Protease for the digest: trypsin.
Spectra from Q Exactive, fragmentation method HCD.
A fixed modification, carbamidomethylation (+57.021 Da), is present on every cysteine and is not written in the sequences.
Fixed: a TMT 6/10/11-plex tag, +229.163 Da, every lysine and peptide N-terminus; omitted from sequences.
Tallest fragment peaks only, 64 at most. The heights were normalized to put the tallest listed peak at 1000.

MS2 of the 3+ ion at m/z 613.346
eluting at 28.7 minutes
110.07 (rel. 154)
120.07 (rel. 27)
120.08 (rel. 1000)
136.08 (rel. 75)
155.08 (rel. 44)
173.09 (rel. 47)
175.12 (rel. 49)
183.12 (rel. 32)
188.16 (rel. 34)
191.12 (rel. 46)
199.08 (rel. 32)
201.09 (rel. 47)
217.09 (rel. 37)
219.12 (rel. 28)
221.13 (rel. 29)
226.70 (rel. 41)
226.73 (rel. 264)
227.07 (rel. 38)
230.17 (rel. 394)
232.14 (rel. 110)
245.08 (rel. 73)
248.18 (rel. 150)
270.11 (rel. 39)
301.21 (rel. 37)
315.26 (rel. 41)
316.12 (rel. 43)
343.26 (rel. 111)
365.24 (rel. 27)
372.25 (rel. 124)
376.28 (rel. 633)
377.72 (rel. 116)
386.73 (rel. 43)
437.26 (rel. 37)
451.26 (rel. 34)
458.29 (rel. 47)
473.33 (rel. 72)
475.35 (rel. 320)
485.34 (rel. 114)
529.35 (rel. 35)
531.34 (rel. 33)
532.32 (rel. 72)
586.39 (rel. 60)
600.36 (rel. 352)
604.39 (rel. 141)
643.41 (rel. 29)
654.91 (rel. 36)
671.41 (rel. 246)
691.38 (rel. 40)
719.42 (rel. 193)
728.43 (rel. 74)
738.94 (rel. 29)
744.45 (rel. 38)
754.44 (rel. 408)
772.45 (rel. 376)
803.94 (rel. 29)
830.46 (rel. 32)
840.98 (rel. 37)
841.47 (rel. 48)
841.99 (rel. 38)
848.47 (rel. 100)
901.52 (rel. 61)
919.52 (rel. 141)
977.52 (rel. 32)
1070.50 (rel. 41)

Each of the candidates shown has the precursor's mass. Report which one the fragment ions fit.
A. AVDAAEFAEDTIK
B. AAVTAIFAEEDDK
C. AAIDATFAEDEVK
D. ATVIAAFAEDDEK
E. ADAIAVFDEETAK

AAIDATFAEDEVK, candidate C.

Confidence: very high, 99%
Fragment matches: Imm-F 120.08; y1 376.28; b6-H2O 754.44; intact tag 230.17; b6 772.45; b4 600.36; y2 475.35; b5 671.41; y4 719.42; y3 604.39; b7 919.52; b2 372.25; b3 485.34; y5 848.47; ED internal 245.08; b7-H2O 901.52; y3-H2O 586.39; AE internal 201.09; AT internal 173.09; FA-CO internal 191.12; AT-H2O internal 155.08; AED internal 316.12; a6 744.45; ED-H2O internal 227.07; b1 301.21; ED-CO internal 217.09; y6-H2O^2 451.26; y5-H2O 830.46; a5 643.41; FA internal 219.12